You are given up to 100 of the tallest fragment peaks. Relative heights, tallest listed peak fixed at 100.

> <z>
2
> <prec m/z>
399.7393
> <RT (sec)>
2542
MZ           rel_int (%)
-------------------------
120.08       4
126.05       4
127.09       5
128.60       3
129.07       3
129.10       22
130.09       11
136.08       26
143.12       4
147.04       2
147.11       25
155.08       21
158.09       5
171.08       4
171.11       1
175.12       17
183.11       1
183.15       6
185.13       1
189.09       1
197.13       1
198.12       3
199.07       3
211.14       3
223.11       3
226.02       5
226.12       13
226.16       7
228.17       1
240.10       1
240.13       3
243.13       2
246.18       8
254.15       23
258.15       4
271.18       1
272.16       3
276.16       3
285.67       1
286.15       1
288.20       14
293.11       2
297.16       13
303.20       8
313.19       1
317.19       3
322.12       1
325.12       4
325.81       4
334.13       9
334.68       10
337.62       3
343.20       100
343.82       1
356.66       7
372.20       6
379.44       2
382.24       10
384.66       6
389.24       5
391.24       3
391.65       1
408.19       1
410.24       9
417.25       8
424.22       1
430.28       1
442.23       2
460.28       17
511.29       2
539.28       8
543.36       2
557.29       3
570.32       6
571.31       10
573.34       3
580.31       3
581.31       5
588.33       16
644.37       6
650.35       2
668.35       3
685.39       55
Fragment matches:
y1-H2O 129.10
y1-NH3 130.09
y1 147.11
a2 183.15
internal-AL 185.13
internal-PQ-CO 198.12
b2 211.14
internal-PQ 226.12
internal-LE 243.13
y2-H2O 258.15
y2 276.16
y5-H2O²⁺ 285.67
internal-PQA 297.16
internal-QAL 313.19
y6-NH3²⁺ 334.68
y6²⁺ 343.20
a4 382.24
y3 389.24
b4 410.24
internal-QALE 442.23
y4 460.28
internal-PQALE 539.28
y5-H2O 570.32
y5-NH3 571.31
y5 588.33
y6 685.39
ID: IPQALEK (near certain, 99%)
Intensity explained: 56%; Cleavages seen: 6 of 6; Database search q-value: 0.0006; Order not shown by the fragments: none

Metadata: Organism of origin: Homo sapiens. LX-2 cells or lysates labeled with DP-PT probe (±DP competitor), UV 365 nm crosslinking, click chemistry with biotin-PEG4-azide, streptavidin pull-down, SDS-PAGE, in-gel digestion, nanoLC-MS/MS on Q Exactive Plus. The sample: strain: LX-2; material: hepatic stellate cell lysate (in vitro labeling); comparison: 10 µM DP-PT probe versus no-probe control. The protease here was trypsin. Fragmentation method: HCD.